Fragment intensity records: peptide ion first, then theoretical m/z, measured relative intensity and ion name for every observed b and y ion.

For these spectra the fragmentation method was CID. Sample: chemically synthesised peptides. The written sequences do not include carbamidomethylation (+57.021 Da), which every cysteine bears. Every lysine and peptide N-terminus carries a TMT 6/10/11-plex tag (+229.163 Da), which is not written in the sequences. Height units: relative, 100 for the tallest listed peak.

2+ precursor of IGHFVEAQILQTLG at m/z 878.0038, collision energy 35
343.25:5 <b1>,400.28:3 <b2>,418.23:3 <y4>,492.28:5 <b7^2+>,531.31:5 <y5>,537.33:3 <b3>,556.31:21 <b8^2+>,612.85:58 <b9^2+>,644.40:3 <y6>,669.39:47 <b10^2+>
678.37:11 <y12^2+>,684.40:3 <b4>,706.88:8 <y13^2+>,733.42:84 <b11^2+>,772.46:5 <y7>,783.47:13 <b5>,783.95:100 <b12^2+>,840.49:66 <b13^2+>,843.49:5 <y8>,912.51:8 <b6>
983.55:5 <b7>,1111.61:5 <b8>,1224.69:16 <b9>,1337.78:13 <b10>

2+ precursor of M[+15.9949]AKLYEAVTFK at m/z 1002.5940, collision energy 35
376.28:52 <y1>,377.21:8 <b1>,448.24:1 <b2>,523.34:51 <y2>,600.35:1 <y8^2+>,605.85:7 <b6^2+>,624.39:100 <y3>,641.37:3 <b7^2+>,690.90:10 <b8^2+>,723.46:29 <y4>
741.43:38 <b9^2+>,778.98:13 <y9^2+>,794.50:82 <y5>,805.50:27 <b3>,814.49:56 <y10^2+>,918.58:24 <b4>,923.54:77 <y6>,1081.65:13 <b5>,1086.60:49 <y7>,1199.69:42 <y8>
1210.69:49 <b6>,1281.73:17 <b7>,1380.80:53 <b8>,1481.84:25 <b9>,1556.95:15 <y9>,1627.98:17 <y10>,1628.91:37 <b10>

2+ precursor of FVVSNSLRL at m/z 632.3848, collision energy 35
377.24:42 <b1>,476.31:42 <b2>,488.32:8 <y4>,566.84:17 <b8^2+>,575.38:100 <b3>,602.36:25 <y5>,662.41:17 <b4>,689.39:17 <y6>,776.45:17 <b5>,788.46:25 <y7>
863.48:17 <b6>,887.53:33 <y8>

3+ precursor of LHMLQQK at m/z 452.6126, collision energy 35
240.66:15 <b2^2+>,252.67:3 <y2^2+>,306.18:53 <b3^2+>,316.70:17 <y3^2+>,343.25:10 <b1>,362.72:54 <b4^2+>,373.24:10 <y4^2+>,376.28:66 <y1>,426.75:73 <b5^2+>,438.76:13 <y5^2+>
480.31:71 <b2>,490.78:37 <b6^2+>,504.33:100 <y2>,507.29:2 <y6^2+>,611.35:53 <b3>,632.39:57 <y3>,724.44:51 <b4>,745.48:6 <y4>,852.50:6 <b5>

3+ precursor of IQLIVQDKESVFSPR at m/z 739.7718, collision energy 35
253.64:1 <y4^2+>,272.17:4 <y2>,343.25:19 <b1>,346.69:1 <y6^2+>,359.20:4 <y3>,471.31:13 <b2>,506.27:7 <y4>,584.40:17 <b3>,589.84:100 <y8^2+>,605.34:15 <y5>
647.35:15 <y9^2+>,692.37:20 <y6>,697.48:23 <b4>,698.95:18 <b8^2+>,711.38:19 <y10^2+>,760.92:9 <y11^2+>,763.47:12 <b9^2+>,796.55:10 <b5>,806.99:17 <b10^2+>,817.46:8 <y12^2+>
821.42:6 <y7>,856.52:14 <b11^2+>,874.00:17 <y13^2+>,924.61:5 <b6>,930.06:30 <b12^2+>,938.03:29 <y14^2+>,973.57:15 <b13^2+>,1022.10:54 <b14^2+>,1039.63:31 <b7>,1178.67:10 <y8>
1293.70:2 <y9>,1421.76:1 <y10>,1520.83:1 <y11>

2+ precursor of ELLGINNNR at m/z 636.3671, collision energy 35
289.16:4 <y2>,359.21:89 <b1>,403.20:7 <y3>,472.30:81 <b2>,517.25:23 <y4>,585.38:99 <b3>,630.33:9 <y5>,642.40:51 <b4>,687.35:100 <y6>,755.49:81 <b5>
800.44:75 <y7>,869.53:42 <b6>,913.52:95 <y8>,983.57:26 <b7>,1097.62:40 <b8>

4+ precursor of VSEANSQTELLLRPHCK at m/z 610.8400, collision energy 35
329.24:2 <b1>,376.28:5 <y1>,384.90:1 <y7^3+>,385.71:8 <y4^2+>,416.27:2 <b2>,422.60:4 <y8^3+>,463.76:25 <y5^2+>,465.61:5 <y9^3+>,499.29:19 <y10^3+>,520.31:60 <y6^2+>
536.31:13 <y2>,541.98:5 <y11^3+>,545.31:21 <b3>,570.99:27 <y12^3+>,576.85:44 <y7^2+>,616.35:12 <b4>,633.39:86 <y8^2+>,635.68:13 <b15^3+>,673.37:2 <y3>,675.70:2 <y15^3+>
689.03:4 <b16^3+>,697.91:66 <y9^2+>,704.71:2 <y16^3+>,730.39:27 <b5>,748.43:100 <y10^2+>,770.42:5 <y4>,812.46:13 <y11^2+>,817.43:8 <b6>,835.97:5 <b13^2+>,855.98:7 <y12^2+>
945.48:9 <b7>,1046.53:2 <b8>,1175.57:2 <b9>

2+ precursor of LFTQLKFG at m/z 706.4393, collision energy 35
343.25:47 <b1>,490.32:34 <b2>,580.37:41 <y3>,591.37:20 <b3>,595.39:100 <b6^2+>,668.92:83 <b7^2+>,693.45:26 <y4>,719.43:27 <b4>,821.51:20 <y5>,832.51:26 <b5>
922.56:46 <y6>,1069.62:67 <y7>

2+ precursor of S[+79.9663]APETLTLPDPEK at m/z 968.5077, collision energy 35
376.28:11 <y1>,397.17:3 <b1>,468.21:2 <b2>,602.37:100 <y3>,694.30:2 <b4>,717.40:1 <y4>,814.45:30 <y5>,908.43:2 <b6>,927.53:10 <y6>,1028.58:8 <y7>
1122.56:5 <b8>,1141.67:2 <y8>,1219.62:2 <b9>,1242.71:3 <y9>,1334.64:36 <b10>,1468.81:9 <y11>,1539.85:4 <y12>,1560.74:2 <b12>

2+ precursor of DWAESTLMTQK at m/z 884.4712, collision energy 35
345.20:70 <b1>,376.28:87 <y1>,475.78:3 <y6^2+>,504.33:39 <y2>,519.30:5 <y7^2+>,531.28:55 <b2>,583.82:3 <y8^2+>,602.31:58 <b3>,605.38:70 <y3>,619.34:8 <y9^2+>
712.38:9 <y10^2+>,731.36:100 <b4>,736.42:82 <y4>,818.39:42 <b5>,849.51:90 <y5>,919.44:60 <b6>,950.55:48 <y6>,1032.52:61 <b7>,1037.59:97 <y7>,1163.56:42 <b8>
1166.63:57 <y8>,1237.67:65 <y9>,1264.61:32 <b9>,1392.67:45 <b10>,1423.75:48 <y10>

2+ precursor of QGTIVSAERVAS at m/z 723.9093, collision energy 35
358.23:20 <b1>,415.25:13 <b2>,432.26:27 <y4>,516.30:26 <b3>,545.30:1 <y11^2+>,561.30:3 <y5>,586.34:88 <b9^2+>,629.38:45 <b4>,632.34:9 <y6>,635.87:31 <b10^2+>
671.39:100 <b11^2+>,719.37:1 <y7>,728.45:24 <b5>,815.48:23 <b6>,818.44:31 <y8>,886.52:15 <b7>,931.52:19 <y9>,1015.56:37 <b8>,1032.57:15 <y10>,1089.59:49 <y11>
1270.73:1 <b10>

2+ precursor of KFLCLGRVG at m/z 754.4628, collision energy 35
331.21:1 <y3>,388.23:4 <y4>,501.31:6 <y5>,504.31:11 <b4^2+>,560.85:14 <b5^2+>,587.43:20 <b1>,589.36:15 <b6^2+>,661.35:11 <y6>,667.41:100 <b7^2+>,716.95:29 <b8^2+>
734.50:10 <b2>,774.43:8 <y7>,847.58:12 <b3>,921.50:24 <y8>,1007.61:7 <b4>,1120.70:6 <b5>,1177.72:6 <b6>,1333.82:8 <b7>